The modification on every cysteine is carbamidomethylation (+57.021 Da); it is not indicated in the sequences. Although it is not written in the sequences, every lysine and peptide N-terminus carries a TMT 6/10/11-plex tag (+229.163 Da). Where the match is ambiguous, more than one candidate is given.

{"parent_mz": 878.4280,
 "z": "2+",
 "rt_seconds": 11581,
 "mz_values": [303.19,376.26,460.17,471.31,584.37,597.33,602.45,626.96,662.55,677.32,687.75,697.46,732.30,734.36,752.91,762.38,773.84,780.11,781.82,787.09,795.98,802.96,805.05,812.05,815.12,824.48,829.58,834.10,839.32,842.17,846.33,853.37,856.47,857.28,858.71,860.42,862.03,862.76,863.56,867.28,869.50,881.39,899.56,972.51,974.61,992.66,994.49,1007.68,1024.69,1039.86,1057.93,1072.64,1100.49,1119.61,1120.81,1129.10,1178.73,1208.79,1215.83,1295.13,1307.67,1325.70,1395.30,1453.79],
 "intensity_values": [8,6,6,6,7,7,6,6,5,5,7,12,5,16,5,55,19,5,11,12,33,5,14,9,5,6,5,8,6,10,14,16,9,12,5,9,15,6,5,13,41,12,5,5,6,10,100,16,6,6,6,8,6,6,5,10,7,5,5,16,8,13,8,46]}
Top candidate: DASSSGFLPSFQHF, probability 0.99
PTMs: only the fixed ones | Elemental formula: C78[13C]4H115N18[15N]O24 | Matched intensity: 46% | Protein: Cystathionine gamma-lyase (Cth, P18757) | Protein's organism: Rattus norvegicus | Observed mass: 1754.841 Da | Stretches of unproven order: D1-S5, P9-S10
Ions assigned:
y2: 303.19
b5: 677.32
y13-H2O++: 697.46
b6: 734.36
y6: 762.38
b13++: 795.98
p-H2O++: 869.50
b7: 881.39
b8: 994.49
b10: 1178.73
b11-H2O: 1307.67
b11: 1325.70
b12: 1453.79

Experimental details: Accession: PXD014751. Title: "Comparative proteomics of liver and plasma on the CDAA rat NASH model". The sample was obtained from Rattus norvegicus. Conditions of this sample: strain: Han Wistar (RjHan:WI); time: 12 weeks on diet; diet: CDAA and CSAA animals mixed in one TMT plex. Digest: trypsin. Precursors were fragmented using CID; instrument: Orbitrap Fusion Lumos. Fragment m/z values are accurate only to about 0.5.